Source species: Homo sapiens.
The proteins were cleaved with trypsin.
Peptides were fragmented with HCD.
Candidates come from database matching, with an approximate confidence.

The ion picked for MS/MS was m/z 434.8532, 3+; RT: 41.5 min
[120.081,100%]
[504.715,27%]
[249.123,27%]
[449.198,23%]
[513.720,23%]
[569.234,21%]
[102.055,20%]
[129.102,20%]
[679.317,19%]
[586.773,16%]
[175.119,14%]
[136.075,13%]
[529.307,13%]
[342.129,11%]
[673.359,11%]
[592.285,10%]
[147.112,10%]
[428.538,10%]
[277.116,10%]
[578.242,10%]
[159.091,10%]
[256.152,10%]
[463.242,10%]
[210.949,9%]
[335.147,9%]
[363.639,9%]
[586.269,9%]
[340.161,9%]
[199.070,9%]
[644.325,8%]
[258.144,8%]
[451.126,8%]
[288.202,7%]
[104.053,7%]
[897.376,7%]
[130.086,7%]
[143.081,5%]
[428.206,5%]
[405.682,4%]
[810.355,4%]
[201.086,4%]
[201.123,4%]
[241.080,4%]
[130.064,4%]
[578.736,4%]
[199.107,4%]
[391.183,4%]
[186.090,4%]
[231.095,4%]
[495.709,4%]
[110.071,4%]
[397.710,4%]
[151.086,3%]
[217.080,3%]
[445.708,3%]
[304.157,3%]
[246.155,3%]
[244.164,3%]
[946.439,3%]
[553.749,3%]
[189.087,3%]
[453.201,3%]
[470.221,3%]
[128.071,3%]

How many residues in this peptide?
The peptide has 10 residues.

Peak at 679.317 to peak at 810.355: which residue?
The spacing of 131.038 matches methionine (M), whose residue mass is 131.040.

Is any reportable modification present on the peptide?
Yes, it bears carbamidomethylation on C9.

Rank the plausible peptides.
FEESMSEKC(+57.02)R
Reliability: 0.99
Alternative assignments: n/a

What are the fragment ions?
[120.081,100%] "immonium F"
[504.715,27%] "y8-H2O++"
[249.123,27%] "a2"
[449.198,23%] "y7++"
[513.720,23%] "y8++"
[569.234,21%] "y9-H2O++"
[102.055,20%] "immonium E"
[129.102,20%] "n/a"
[679.317,19%] "y5"
[586.773,16%] "n/a"
[175.119,14%] "y1"
[136.075,13%] "n/a"
[529.307,13%] "n/a"
[342.129,11%] "n/a"
[673.359,11%] "n/a"
[592.285,10%] "y4"
[147.112,10%] "n/a"
[428.538,10%] "n/a"
[277.116,10%] "b2"
[578.242,10%] "y9++"
[159.091,10%] "n/a"
[256.152,10%] "n/a"
[463.242,10%] "y3"
[210.949,9%] "n/a"
[335.147,9%] "y2"
[363.639,9%] "n/a"
[586.269,9%] "n/a"
[340.161,9%] "y5++"
[199.070,9%] "internal-ES-H2O"
[644.325,8%] "n/a"
[258.144,8%] "internal-EK"
[451.126,8%] "n/a"
[288.202,7%] "n/a"
[104.053,7%] "immonium M"
[897.376,7%] "y7"
[130.086,7%] "n/a"
[143.081,5%] "n/a"
[428.206,5%] "n/a"
[405.682,4%] "y6++"
[810.355,4%] "y6"
[201.086,4%] "n/a"
[201.123,4%] "n/a"
[241.080,4%] "n/a"
[130.064,4%] "n/a"
[578.736,4%] "n/a"
[199.107,4%] "n/a"
[391.183,4%] "n/a"
[186.090,4%] "n/a"
[231.095,4%] "n/a"
[495.709,4%] "n/a"
[110.071,4%] "n/a"
[397.710,4%] "n/a"
[151.086,3%] "n/a"
[217.080,3%] "internal-ES"
[445.708,3%] "n/a"
[304.157,3%] "n/a"
[246.155,3%] "n/a"
[244.164,3%] "n/a"
[946.439,3%] "n/a"
[553.749,3%] "n/a"
[189.087,3%] "internal-ES-CO"
[453.201,3%] "n/a"
[470.221,3%] "n/a"
[128.071,3%] "n/a"

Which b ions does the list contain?
b2.

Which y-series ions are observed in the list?
y1, y2, y3, y4, y5, y6, y7, y8 and y9.

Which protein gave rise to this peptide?
Golgi apparatus protein 1 (GLG1, Q92896), residues 343 to 352.

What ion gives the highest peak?
The peak at m/z 120.081 comes from immonium F, that is, the immonium ion of phenylalanine.